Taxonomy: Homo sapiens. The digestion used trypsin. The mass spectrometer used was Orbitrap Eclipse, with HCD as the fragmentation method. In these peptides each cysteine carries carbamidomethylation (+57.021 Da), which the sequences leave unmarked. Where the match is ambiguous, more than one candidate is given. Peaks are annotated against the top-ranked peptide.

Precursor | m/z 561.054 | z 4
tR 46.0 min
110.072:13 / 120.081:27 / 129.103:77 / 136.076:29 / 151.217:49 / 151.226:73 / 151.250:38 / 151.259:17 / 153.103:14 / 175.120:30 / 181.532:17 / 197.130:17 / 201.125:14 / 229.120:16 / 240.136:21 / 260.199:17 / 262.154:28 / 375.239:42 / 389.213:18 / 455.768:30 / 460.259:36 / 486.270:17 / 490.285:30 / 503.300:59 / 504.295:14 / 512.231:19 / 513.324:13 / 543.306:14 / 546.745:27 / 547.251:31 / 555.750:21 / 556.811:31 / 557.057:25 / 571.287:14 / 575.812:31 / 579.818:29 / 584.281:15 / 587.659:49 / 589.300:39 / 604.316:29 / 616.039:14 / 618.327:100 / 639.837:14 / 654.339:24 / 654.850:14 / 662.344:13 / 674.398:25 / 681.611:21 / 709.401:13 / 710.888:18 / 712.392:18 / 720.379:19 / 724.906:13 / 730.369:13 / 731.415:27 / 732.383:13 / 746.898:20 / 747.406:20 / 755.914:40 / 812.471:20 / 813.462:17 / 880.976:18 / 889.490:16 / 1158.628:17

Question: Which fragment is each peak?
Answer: 175.120 y1, 262.154 y2, 375.239 y3, 503.300 y4, 618.327 y5, 731.415 y6, 889.490 y8, 813.462 y15^2, 1158.628 b11, 579.818 b11^2, 720.379 b14^2, 755.914 b15^2, 486.270 y4-NH3, 712.392 y13-NH3^2, 746.898 b15-H2O^2, 747.406 b15-NH3^2, 556.811 parent-NH3^4, 557.057 parent-NH3^4+i

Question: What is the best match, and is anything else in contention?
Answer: SDVEKGGKIIMPPSALDQLSR
Confidence: 0.99

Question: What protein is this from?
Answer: Ubiquitin recognition factor in ER-associated degradation protein 1 (UFD1, Q92890), residues 38 to 58.